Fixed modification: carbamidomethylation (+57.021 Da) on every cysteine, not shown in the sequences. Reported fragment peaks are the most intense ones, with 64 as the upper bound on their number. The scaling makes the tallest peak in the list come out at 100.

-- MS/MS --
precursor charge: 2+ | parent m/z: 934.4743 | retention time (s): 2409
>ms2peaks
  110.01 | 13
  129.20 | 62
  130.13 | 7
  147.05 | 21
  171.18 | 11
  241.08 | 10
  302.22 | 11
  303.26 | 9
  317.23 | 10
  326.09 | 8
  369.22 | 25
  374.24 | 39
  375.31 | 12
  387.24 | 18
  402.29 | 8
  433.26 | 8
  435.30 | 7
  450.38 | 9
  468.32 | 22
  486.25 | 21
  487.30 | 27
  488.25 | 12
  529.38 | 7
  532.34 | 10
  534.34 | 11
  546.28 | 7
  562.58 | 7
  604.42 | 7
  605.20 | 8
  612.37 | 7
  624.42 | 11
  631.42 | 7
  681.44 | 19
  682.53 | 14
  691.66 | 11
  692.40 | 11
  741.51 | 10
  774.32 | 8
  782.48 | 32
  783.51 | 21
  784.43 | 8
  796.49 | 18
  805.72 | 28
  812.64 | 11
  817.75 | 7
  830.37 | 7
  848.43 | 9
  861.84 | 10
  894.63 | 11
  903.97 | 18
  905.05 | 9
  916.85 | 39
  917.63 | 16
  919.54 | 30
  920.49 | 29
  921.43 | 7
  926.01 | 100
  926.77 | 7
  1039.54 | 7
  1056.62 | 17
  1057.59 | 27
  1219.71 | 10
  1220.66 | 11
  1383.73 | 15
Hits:
* [Acetyl]-TDKVYYHHTGHIGGIK 0.60
Peaks accounted for:
- y1, 147.05
- y3, 317.23
- y4, 374.24
- y5, 487.30
- y6, 624.42
- y7, 681.44
- y8, 782.48
- y9, 919.54
- y10, 1056.62
- y11, 1219.71
- y13++, 741.51
- y14++, 805.72
- b3, 387.24
- b4, 486.25
- y1-H2O, 129.20
- y10-NH3, 1039.54
- b2-H2O, 241.08
- b3-H2O, 369.22
- b4-H2O, 468.32
- b5-H2O, 631.42
- Imm-H, 110.01
- y4 isotope, 375.31
- y5 isotope, 488.25

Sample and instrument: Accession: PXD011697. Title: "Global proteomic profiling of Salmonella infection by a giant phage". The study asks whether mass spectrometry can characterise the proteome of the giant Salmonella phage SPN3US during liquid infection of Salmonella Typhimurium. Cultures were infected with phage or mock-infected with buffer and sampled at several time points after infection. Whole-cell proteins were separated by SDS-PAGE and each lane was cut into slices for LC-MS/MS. Digested with trypsin. The mass spectrometer used for acquisition was Orbitrap Fusion Lumos. Expect fragment mass errors of up to 0.5 m/z.